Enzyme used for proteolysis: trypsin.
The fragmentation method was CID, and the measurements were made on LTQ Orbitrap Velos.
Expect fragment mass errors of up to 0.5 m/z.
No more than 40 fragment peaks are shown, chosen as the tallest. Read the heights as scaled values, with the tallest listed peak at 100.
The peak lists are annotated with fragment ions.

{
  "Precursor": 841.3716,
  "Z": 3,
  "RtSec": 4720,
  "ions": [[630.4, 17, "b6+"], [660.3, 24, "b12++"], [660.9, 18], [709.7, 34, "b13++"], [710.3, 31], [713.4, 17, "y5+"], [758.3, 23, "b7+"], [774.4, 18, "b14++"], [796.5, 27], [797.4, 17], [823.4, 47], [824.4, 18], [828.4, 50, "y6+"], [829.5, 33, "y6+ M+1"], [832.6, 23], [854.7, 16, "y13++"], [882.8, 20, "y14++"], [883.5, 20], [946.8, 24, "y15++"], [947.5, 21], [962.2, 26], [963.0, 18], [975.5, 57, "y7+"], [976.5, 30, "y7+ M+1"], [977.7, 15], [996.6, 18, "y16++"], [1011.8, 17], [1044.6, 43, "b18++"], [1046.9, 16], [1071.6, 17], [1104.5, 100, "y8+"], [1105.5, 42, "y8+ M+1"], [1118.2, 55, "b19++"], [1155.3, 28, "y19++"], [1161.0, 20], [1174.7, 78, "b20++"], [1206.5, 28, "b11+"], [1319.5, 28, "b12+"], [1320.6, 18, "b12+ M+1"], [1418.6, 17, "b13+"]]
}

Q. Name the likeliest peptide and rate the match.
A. NVSDDVQGDEM(+15.99)LVEFDDYFLR (0.99)

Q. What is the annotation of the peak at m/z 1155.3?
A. Ion y19++ is the peak at m/z 1155.3: the last 19 residues (SDDVQGDEMLVEFDDYFLR), charge 2+.

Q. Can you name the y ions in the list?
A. y5, y6, y7, y8, y13, y14, y15, y16 and y19.

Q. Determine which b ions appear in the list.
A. b6, b7, b11, b12, b13, b14, b18, b19 and b20.

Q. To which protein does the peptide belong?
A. Vitamin B12-dependent ribonucleotide reductase (JK351_13515, A0A8T5CFG5), residues 652 to 672; it is shared, with other genes numbering 1.